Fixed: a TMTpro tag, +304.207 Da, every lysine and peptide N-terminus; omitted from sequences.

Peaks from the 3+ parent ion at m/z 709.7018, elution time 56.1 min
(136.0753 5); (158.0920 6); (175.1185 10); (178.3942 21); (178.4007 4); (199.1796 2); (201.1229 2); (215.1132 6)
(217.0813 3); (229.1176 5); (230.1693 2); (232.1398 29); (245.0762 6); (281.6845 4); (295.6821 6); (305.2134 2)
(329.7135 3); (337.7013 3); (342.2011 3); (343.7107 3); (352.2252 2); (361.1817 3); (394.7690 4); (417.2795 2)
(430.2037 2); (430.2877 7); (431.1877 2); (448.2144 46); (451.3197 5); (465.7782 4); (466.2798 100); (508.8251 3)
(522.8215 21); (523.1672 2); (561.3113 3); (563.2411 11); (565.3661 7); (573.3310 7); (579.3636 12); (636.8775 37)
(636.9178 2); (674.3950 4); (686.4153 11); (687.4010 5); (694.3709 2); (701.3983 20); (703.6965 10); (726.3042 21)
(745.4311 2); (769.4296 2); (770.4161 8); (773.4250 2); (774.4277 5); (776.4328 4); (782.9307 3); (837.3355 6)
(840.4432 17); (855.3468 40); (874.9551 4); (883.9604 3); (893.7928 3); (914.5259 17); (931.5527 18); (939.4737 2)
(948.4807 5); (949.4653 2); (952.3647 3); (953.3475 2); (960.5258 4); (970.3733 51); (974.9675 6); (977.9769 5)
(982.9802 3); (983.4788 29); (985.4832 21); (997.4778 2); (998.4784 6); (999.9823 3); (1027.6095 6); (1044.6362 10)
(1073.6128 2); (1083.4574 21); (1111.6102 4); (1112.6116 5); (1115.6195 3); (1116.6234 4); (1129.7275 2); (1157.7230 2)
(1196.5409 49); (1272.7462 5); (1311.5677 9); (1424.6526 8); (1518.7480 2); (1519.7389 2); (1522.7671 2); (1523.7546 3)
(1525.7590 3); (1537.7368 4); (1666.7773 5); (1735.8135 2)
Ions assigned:
466.2798 b5++
970.3733 y8
1196.5409 y10
448.2144 y4
855.3468 y7
636.8775 b8++
232.1398 y2
1083.4574 y9
726.3042 y6
522.8215 b6++
701.3983 b9++
931.5527 b5
840.4432 b11++
914.5259 b5-NH3
579.3636 b7++
563.2411 y5
686.4153 b3-NH3
1044.6362 b6
175.1185 y1
703.6965 prec-H2O+++
1311.5677 y11
1424.6526 y12
573.3310 b2-NH3
295.6821 b2++
158.0920 y1-NH3
837.3355 y7-H2O
1027.6095 b6-NH3
215.1132 y2-NH3
245.0762 int DE
948.4807 b13++
136.0753 imm(Y)
229.1176 int LD
1272.7462 b8
1666.7773 y14
1537.7368 y13
874.9551 b12-H2O++
883.9604 b12++
217.0813 int SE
342.2011 int ILD
361.1817 y3
343.7107 b3-NH3++
952.3647 y8-H2O
782.9307 b10++
939.4737 b13-H2O++
1519.7389 y13-H2O
352.2252 b3++
1157.7230 b7
523.1672 int DEYD
431.1877 y4-NH3
1129.7275 a7
430.2037 y4-H2O
305.2134 tag ion
201.1229 int LD-CO
953.3475 y8-NH3
Ranking:
- REILDLIDEYDSEGR, confident
PTMs: only the fixed ones; Elemental formula: C85[13C]7H148N22[15N]2O33; Explained intensity: 75%; Taxon: Saccharomyces cerevisiae; Order not fixed by the main ion series: none

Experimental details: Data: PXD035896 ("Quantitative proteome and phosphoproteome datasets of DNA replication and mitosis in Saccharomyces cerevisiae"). The sample originates from Saccharomyces cerevisiae. Experimental condition: strain: W303; material: cells; genotype: wild type; medium: YEPD (yeast extract, peptone, glucose); method: TMT isobaric labelling. Digestion of the proteins employed trypsin. Peptides were fragmented with HCD.